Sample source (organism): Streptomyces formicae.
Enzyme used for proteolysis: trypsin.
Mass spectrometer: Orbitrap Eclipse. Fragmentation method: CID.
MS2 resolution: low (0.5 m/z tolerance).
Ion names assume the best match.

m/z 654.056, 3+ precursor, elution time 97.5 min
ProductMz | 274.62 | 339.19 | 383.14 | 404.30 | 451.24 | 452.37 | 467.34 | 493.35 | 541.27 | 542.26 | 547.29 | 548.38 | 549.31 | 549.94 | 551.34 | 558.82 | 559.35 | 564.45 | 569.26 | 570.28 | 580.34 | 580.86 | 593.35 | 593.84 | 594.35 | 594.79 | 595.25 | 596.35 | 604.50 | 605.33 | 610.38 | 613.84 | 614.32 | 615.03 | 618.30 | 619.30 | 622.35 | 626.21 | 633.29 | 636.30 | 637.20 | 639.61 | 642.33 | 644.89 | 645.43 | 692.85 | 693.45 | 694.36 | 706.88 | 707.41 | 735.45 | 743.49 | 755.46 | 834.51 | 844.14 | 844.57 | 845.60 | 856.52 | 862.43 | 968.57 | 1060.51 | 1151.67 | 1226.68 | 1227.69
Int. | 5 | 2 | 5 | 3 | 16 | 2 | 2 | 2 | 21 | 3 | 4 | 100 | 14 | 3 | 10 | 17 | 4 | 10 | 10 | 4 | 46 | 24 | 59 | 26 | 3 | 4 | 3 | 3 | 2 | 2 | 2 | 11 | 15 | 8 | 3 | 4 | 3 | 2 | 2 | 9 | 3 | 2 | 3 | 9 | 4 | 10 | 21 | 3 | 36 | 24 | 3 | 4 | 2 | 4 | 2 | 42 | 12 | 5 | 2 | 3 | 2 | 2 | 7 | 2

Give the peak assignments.
404.30: b1
451.24: y1
452.37: y1 isotope
548.38: y2
549.31: y2 isotope
551.34: b2
558.82: y7++
614.32: b9++
706.88: b10++
844.57: b5
845.60: b5 isotope
1151.67: b8-H2O
1226.68: b9
1227.69: b9 isotope

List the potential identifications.
[TMTpro]-VFPPVPLDGWPK[TMTpro] (prob. 99%)

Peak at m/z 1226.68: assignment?
The signal at m/z 1226.68 is annotated b9: the first 9 residues (VFPPVPLDG), charge 1+.